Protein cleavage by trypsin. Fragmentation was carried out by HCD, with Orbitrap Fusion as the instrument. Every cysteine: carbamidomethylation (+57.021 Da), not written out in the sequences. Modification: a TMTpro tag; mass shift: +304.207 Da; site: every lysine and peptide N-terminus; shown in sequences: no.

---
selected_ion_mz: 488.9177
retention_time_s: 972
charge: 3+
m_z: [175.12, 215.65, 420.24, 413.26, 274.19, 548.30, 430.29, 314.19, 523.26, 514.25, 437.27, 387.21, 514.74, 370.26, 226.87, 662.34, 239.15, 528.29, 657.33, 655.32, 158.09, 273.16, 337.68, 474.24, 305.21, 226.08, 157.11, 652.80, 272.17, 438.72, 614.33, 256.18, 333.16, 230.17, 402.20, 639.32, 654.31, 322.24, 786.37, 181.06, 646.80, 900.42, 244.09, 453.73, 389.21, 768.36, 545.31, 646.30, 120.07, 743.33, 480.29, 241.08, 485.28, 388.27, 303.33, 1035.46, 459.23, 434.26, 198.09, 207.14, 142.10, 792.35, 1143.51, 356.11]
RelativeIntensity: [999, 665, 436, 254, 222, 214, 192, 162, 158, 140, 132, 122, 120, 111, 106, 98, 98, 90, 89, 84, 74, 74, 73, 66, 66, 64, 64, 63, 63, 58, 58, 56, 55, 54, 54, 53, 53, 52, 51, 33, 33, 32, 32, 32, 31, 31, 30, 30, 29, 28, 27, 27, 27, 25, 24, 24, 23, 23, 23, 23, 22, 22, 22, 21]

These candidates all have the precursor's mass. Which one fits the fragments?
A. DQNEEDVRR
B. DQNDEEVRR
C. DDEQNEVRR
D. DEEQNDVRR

Result: A, DQNEEDVRR. Ion types: b and y; matched: 13 for A, 10 for B, 6 for C and 8 for D.

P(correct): 99%
Fragment annotation: 175.12 y1 | 430.29 y3 | 215.65 y3^2 | 545.31 y4 | 273.16 y4^2 | 337.68 y5^2 | 402.20 y6^2 | 459.23 y7^2 | 523.26 y8^2 | 420.24 b1 | 548.30 b2 | 662.34 b3 | 1035.46 b6 | 157.11 y1-18 | 158.09 y1-17 | 314.19 y2-17 | 413.26 y3-17 | 207.14 y3-17^2 | 528.29 y4-17 | 657.33 y5-17 | 786.37 y6-17 | 900.42 y7-17 | 514.25 y8-18^2 | 514.74 y8-17^2 | 226.08 int(NE-18) | 244.09 int(NE) | 256.18 int(VR) | 305.21 tag ion